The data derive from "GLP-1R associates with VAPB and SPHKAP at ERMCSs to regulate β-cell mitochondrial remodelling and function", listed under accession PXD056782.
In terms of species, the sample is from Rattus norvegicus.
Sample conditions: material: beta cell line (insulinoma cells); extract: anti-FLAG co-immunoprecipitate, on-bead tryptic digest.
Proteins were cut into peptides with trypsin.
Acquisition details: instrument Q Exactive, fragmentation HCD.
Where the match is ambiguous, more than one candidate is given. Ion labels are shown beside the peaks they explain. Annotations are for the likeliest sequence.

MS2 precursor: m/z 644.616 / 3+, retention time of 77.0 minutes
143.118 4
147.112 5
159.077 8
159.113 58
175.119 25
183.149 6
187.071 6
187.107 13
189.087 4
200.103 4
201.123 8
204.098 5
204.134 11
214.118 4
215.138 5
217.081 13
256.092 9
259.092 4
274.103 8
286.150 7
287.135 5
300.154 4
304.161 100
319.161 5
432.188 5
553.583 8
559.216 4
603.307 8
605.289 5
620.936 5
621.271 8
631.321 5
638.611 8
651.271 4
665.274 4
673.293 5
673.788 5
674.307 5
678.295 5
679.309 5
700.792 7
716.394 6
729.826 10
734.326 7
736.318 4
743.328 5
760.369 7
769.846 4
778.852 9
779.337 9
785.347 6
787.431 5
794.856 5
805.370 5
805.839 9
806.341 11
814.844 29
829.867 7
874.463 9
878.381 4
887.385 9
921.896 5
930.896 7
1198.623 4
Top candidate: unidentified
Measured neutral mass: 1930.826 Da